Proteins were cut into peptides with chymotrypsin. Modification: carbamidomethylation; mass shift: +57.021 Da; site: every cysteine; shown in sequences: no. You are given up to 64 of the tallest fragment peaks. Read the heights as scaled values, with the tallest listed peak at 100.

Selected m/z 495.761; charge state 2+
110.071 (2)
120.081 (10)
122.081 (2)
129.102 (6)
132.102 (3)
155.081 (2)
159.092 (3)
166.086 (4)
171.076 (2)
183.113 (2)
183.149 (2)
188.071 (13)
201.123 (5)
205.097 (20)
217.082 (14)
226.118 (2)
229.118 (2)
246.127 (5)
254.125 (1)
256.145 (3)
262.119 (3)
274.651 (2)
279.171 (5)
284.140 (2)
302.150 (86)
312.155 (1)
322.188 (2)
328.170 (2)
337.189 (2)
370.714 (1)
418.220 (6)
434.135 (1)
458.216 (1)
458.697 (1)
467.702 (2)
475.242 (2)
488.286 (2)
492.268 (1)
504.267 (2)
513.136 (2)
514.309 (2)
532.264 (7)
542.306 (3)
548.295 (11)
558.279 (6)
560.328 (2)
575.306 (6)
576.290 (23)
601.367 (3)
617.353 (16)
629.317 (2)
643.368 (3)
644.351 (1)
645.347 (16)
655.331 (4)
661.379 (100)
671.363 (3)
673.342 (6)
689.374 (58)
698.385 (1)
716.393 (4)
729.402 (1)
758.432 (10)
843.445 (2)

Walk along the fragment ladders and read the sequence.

The 2+ precursor ion, m/z 495.761, has neutral mass 989.507 Da.

Take water plus a proton (19.018) as the start and read the y series from the C-terminus:
y1 205.097: +186.079 = W
y2 302.150: +97.053 = P
y ion 729.402: +427.252 = a stretch that the mass alone does not identify
y ion 843.445: +114.043 = N
Subtracting the last y ion from MH+: 147.07 = F

Here is the b series, read from the N-terminus and starting from a proton (1.007):
b2 262.119: +261.112 = possibly F + N
b3 418.220: +156.101 = R
b4 475.242: +57.022 = G
b5 576.290: +101.048 = T
b6 689.374: +113.084 = L/I
Last b -> MH+ - H2O (whole peptide): 283.13 = possibly P + W

The peptide in the match is FNRGTLPW, at 989.508 Da by calculation. Telling L from I takes more than these masses.

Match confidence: very high, 99%
What each peak is:
  120.081 imm. F
  159.092 imm. W
  205.097 y1
  229.118 b4-H2O^2
  262.119 b2
  284.140 y2-H2O
  302.150 y2
  418.220 b3
  458.216 b4-NH3
  475.242 b4
  548.295 a5
  558.279 b5-H2O
  576.290 b5
  661.379 a6
  671.363 b6-H2O
  689.374 b6
  729.402 y6
  843.445 y7